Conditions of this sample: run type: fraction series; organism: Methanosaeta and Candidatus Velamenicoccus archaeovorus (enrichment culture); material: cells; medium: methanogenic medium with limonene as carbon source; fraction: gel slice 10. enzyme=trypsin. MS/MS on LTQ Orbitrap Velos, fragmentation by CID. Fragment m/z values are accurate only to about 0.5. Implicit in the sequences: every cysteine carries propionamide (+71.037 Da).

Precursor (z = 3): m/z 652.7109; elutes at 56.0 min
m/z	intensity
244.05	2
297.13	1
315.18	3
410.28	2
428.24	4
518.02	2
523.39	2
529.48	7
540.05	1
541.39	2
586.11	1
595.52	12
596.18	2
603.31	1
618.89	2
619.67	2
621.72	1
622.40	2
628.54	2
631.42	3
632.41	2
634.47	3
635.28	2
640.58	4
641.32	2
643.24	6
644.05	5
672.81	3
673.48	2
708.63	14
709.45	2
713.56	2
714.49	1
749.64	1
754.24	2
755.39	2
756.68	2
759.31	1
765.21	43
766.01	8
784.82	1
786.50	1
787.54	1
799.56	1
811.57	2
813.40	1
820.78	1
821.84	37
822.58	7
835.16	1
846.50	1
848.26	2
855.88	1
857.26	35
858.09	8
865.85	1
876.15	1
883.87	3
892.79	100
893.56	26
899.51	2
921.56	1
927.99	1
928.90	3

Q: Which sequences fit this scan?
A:
#1 TAAAILNMLSEKPEVLKK (confident)

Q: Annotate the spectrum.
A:
244.05,b3
315.18,b4
428.24,b5
529.48,y9^2
595.52,y16^3
622.40,b12^2
708.63,y12^2
765.21,y13^2
821.84,y14^2
857.26,y15^2
892.79,y16^2